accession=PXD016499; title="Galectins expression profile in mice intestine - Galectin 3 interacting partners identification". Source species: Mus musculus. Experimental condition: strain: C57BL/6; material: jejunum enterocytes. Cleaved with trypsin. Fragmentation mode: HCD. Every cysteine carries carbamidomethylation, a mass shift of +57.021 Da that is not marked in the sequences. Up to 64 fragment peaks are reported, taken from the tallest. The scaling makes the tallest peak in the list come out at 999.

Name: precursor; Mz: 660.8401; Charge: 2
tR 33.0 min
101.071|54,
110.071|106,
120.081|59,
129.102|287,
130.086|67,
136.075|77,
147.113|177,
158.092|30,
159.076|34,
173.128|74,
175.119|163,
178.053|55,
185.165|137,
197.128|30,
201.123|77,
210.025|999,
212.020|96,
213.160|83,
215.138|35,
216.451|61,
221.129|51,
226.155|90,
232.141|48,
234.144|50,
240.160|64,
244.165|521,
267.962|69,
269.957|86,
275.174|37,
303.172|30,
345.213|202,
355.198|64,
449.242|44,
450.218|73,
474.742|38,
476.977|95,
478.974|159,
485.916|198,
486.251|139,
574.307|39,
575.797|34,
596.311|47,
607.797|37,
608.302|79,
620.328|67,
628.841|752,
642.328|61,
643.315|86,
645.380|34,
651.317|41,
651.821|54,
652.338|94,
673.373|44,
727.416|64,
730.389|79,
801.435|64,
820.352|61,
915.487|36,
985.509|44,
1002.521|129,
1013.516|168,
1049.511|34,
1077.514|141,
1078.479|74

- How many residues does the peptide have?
  Residue count: 11.

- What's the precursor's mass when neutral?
  1319.666 Da; that is (m/z − 1.00728) times 2.

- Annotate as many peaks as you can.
  imm. Q: 101.07
imm. F: 120.08
y1-H2O: 129.10
y1-NH3: 130.09
y1: 147.11
y2-H2O: 226.16
y2: 244.17
y3-H2O: 355.20
b8^2+: 474.74
b5: 574.31
prec-CH4SO^2+: 628.84
a6: 645.38
b6: 673.37
b7: 801.44
b9-CH4SO: 1013.52
a9: 1049.51
b9: 1077.51

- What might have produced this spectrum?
  RGVFNVQM[Oxidation]EPK [very high]

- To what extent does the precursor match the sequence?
  Theoretical m/z 660.8401; mass error 0.0 ppm.

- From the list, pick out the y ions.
  y1 and y2.